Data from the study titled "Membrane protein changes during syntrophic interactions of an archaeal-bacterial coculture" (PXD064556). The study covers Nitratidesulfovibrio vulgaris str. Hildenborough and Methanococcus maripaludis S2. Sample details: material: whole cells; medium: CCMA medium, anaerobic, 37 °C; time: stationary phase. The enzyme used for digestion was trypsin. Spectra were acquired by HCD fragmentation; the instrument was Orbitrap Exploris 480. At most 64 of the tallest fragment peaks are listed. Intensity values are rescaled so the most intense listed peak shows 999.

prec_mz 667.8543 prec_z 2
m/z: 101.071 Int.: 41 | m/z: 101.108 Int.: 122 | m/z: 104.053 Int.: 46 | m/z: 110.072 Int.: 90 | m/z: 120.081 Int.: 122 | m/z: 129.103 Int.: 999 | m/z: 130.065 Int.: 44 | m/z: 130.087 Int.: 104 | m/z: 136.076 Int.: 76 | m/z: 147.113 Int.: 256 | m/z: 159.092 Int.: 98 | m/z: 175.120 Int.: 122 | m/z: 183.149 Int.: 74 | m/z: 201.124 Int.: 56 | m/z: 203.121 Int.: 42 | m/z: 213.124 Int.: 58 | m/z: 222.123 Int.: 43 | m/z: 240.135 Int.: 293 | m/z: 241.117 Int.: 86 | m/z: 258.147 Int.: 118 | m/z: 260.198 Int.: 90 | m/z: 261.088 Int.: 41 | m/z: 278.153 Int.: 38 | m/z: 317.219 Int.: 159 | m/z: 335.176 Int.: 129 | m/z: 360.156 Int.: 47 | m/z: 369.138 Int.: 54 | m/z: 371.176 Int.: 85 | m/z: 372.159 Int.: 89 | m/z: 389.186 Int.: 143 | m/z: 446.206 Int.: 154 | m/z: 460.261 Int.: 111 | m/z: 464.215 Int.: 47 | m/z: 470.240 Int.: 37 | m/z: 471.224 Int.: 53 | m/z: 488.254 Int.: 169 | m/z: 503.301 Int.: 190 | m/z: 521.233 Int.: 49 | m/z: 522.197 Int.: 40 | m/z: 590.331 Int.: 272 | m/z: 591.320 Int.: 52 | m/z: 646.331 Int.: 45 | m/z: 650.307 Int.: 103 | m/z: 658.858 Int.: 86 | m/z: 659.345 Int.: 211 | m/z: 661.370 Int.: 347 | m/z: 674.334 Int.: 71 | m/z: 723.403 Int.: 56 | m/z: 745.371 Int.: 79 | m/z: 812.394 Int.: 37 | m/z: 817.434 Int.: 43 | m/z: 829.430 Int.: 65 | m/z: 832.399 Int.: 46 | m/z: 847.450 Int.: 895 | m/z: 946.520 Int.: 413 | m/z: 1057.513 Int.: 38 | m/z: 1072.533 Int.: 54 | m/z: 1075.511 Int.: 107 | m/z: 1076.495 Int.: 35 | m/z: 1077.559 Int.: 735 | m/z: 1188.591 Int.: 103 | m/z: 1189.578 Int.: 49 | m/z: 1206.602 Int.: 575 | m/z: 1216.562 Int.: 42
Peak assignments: 129.103 is y1-H2O, 847.450 is y7, 1077.559 is y9, 1206.602 is y10, 946.520 is y8, 661.370 is y6, 240.135 is b2-H2O, 590.331 is y5, 147.113 is y1, 659.345 is precursor-NH3 2+, 503.301 is y4, 488.254 is b4, 317.219 is y3, 389.186 is b3, 101.108 is a1, 258.147 is b2, 460.261 is a4, 1075.511 is b9, 130.087 is y1-NH3, 1188.591 is b10, 159.092 is imm(W), 260.198 is y2, 372.159 is b3-NH3, 241.117 is b2-NH3, 371.176 is b3-H2O, 745.371 is b6, 674.334 is b5, 829.430 is y7-H2O, 471.224 is b4-NH3, 1189.578 is y10-NH3, 104.053 is imm(M), 832.399 is b7, 470.240 is b4-H2O
Hits:
- KEMVWASWGLK	confident
Molecular formula: C63H95N15O15S | Precursor error: +6.6 ppm | Matched intensity: 79% | Backbone bonds with an ion: 10 of 10 | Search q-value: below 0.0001 | Protein: Heterodisulfide reductase, transmembrane subunit, putative (DVU_0850, Q72DS9) | Residues: 50-60 | Observed mass: 1333.694 Da | Order not shown by the fragments: none